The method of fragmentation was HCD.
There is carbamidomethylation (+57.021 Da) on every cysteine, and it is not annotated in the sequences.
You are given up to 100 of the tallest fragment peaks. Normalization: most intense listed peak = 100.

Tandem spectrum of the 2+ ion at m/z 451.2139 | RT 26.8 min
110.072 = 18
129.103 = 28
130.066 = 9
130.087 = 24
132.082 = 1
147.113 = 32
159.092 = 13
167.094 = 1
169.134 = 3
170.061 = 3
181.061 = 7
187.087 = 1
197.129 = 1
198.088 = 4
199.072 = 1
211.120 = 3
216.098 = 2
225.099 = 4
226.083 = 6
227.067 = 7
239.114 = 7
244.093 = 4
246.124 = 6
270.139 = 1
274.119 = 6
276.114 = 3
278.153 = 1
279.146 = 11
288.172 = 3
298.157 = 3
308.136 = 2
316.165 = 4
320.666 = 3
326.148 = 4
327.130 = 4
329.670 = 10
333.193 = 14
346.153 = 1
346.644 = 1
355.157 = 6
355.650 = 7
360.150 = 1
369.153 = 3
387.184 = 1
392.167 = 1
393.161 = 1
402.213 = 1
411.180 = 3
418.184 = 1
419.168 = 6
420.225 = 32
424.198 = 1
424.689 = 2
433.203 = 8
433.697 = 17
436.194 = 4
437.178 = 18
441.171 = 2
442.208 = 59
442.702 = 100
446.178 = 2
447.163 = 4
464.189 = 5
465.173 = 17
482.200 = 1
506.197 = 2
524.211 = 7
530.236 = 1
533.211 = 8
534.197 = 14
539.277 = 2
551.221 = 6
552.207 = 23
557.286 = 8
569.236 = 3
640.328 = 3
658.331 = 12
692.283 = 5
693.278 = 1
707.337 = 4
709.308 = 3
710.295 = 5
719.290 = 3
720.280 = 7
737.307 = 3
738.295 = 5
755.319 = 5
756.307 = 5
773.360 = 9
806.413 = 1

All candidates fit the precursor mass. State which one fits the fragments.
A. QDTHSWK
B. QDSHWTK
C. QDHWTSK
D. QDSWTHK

A, namely QDTHSWK. Matched b and y fragment ions: 13 for A, 7 for B, 7 for C and 7 for D.

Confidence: very strong, 99%
Peak labels: 147.113 (y1) | 333.193 (y2) | 420.225 (y3) | 557.286 (y4) | 279.146 (y4(2+)) | 658.331 (y5) | 329.670 (y5(2+)) | 773.360 (y6) | 387.184 (y6(2+)) | 244.093 (b2) | 482.200 (b4) | 569.236 (b5) | 755.319 (b6) | 129.103 (y1-H2O) | 130.087 (y1-NH3) | 316.165 (y2-NH3) | 402.213 (y3-H2O) | 539.277 (y4-H2O) | 270.139 (y4-H2O(2+)) | 640.328 (y5-H2O) | 320.666 (y5-H2O(2+)) | 226.083 (b2-H2O) | 227.067 (b2-NH3) | 327.130 (b3-H2O) | 464.189 (b4-H2O) | 465.173 (b4-NH3) | 551.221 (b5-H2O) | 552.207 (b5-NH3) | 276.114 (b5-H2O(2+)) | 737.307 (b6-H2O) | 369.153 (b6-H2O(2+)) | 216.098 (a2) | 442.208 (prec-H2O(2+)) | 442.702 (prec-NH3(2+)) | 211.120 (internal-TH-CO) | 225.099 (internal-HS) | 239.114 (internal-TH) | 246.124 (internal-SW-CO) | 274.119 (internal-SW) | 308.136 (internal-THS-H2O) | 326.148 (internal-THS) | 411.180 (internal-HSW) | 441.171 (internal-DTHS) | 110.072 (imm H) | 159.092 (imm W)